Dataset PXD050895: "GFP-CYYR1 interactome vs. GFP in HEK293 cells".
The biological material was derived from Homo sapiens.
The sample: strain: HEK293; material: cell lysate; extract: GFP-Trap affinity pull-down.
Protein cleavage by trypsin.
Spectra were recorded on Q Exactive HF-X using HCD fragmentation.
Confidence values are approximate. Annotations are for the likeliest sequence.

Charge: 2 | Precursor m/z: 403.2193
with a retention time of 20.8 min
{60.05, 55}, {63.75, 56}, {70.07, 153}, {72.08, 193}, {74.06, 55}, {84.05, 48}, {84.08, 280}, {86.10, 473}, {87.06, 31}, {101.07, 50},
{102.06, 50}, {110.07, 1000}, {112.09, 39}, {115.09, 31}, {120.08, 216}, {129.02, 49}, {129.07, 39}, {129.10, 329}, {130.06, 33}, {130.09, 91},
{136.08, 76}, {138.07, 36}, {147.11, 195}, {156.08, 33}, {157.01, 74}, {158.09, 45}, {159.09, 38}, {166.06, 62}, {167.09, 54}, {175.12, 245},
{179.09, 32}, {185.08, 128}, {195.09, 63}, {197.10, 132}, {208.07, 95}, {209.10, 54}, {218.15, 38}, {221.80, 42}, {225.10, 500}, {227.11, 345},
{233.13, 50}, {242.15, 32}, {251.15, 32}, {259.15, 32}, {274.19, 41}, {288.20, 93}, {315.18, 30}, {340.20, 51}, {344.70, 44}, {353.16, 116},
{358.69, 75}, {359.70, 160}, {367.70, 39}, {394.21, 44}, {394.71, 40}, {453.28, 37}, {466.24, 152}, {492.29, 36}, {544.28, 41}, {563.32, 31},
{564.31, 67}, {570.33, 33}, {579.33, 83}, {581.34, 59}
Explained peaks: 227.11: y2 +HA, 340.20: y3 +I, 453.28: y4 +L, 581.34: y5 +Q, 359.70: y6++ +H, 225.10: b2 +SH, 353.16: b3 +Q, 466.24: b4 +L, 579.33: b5 +I, 358.69: b6++ +H, 209.10: y2-H2O, 564.31: y5-NH3, 60.05: a1, 197.10: a2, 394.21: precursor-H2O++, 394.71: precursor-NH3++, 242.15: int(QL), 251.15: int(IH), 492.29: int(HQLI), 84.05: immonium Q-NH3, 86.10: immonium L/I, 101.07: immonium Q, 110.07: immonium H
Proposed sequence: SHQLIHA
Estimated confidence: high, 99%
Mods: none | Chemical formula: C35H56N12O10 | Precursor error: -0.2 ppm | Matched intensity: 52% | Cleavages seen: 6 of 6 | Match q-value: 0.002 | Protein match: Zinc finger CCCH-type antiviral protein 1-like (ZC3HAV1L, Q96H79) | Taxon: Homo sapiens | Cleavage: one end was not made by the enzyme